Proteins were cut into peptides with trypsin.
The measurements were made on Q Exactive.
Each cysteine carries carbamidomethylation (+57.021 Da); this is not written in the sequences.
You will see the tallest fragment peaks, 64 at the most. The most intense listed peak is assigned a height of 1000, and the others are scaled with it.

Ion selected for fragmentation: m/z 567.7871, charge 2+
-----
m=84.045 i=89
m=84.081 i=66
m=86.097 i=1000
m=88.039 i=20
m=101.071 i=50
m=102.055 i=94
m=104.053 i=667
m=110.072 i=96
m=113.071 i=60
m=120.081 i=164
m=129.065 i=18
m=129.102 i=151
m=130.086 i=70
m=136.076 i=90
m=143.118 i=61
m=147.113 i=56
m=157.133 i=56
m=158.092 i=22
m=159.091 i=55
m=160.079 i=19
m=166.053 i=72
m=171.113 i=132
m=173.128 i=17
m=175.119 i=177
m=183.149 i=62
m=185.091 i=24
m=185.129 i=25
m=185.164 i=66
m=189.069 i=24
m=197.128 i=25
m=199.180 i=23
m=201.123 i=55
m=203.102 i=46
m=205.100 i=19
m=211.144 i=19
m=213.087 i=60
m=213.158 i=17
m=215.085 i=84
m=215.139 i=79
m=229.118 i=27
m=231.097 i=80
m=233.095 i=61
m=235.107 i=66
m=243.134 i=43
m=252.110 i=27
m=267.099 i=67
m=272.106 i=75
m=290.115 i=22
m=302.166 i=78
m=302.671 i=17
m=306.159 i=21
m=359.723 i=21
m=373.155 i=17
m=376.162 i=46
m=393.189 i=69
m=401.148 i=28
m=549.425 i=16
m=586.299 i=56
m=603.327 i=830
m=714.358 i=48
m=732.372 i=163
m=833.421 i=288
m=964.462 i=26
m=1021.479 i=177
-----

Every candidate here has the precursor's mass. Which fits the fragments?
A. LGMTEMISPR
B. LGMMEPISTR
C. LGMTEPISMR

Option C. Match counts for b and y ions: 8 for A, 5 for B and 10 for C.

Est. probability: 99%
Explained peaks: 175.119 = y1+; 306.159 = y2+; 393.189 = y3+; 603.327 = y5+; 302.166 = y5++; 732.372 = y6+; 833.421 = y7+; 964.462 = y8+; 1021.479 = y9+; 171.113 = b2+; 158.092 = y1-NH3+; 376.162 = y3-NH3+; 586.299 = y5-NH3+; 714.358 = y6-H2O+; 143.118 = a2+; 173.128 = IS-CO internal; 183.149 = PI-CO internal; 189.069 = GM internal; 201.123 = IS internal; 203.102 = TE-CO internal; 205.100 = MT-CO internal; 211.144 = PI internal; 213.087 = TE-H2O internal; 215.085 = MT-H2O internal; 231.097 = TE internal; 233.095 = MT internal; 272.106 = GMT-H2O internal; 290.115 = GMT internal; 84.045 = Imm-E-H2O; 86.097 = Imm-L/I; 102.055 = Imm-E; 104.053 = Imm-M